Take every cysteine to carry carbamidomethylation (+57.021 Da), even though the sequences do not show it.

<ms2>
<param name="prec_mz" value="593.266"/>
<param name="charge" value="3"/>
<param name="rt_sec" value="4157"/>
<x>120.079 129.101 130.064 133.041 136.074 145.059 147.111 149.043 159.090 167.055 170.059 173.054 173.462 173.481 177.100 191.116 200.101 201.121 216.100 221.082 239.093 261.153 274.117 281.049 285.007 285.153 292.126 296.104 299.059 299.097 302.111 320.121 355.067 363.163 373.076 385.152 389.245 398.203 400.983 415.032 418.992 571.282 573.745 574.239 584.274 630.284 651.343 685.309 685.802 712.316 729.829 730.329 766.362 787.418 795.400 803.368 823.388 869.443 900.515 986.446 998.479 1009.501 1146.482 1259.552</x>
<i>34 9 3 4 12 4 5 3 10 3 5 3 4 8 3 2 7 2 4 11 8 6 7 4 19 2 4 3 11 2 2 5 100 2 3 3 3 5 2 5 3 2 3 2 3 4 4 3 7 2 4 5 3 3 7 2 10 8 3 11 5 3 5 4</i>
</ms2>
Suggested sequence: N[Deamidated]GFAQLCYGDFDKNK
P(correct): 98%
Mods: deamidation on N1
Theoretical neutral mass: 1776.7777 Da
Matched intensity: 35%
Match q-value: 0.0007
Source protein: glutathione transferase (ROHU_018501, A0A498LT46)
Residues: 142-156
Measured neutral mass: 1776.776 Da
Residues the ladder does not order: N1-G2, A4-Q5, F11-D12
Annotation: 147.111 y1, 261.153 y2, 389.245 y3, 651.343 y5, 766.362 y6, 823.388 y7, 986.446 y8, 1146.482 y9, 573.745 y9^2, 1259.552 y10, 630.284 y10^2, 729.829 y12^2, 803.368 y13^2, 173.054 b2, 320.121 b3, 129.101 y1-18, 685.309 y11-18^2, 685.802 y11-17^2, 302.111 b3-18, 145.059 a2, 292.126 a3, 120.079 F immonium, 133.041 C(cam) immonium, 136.074 Y immonium, 730.329 y12^2 isotope

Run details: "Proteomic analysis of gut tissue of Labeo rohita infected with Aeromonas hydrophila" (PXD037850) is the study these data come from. The sample originates from Labeo rohita. Conditions of this sample: material: intestine tissue; treatment: vehicle (PBS injection); time: 48 hours post infection. Digestion of the proteins employed trypsin. Instrument: Orbitrap Fusion, HCD.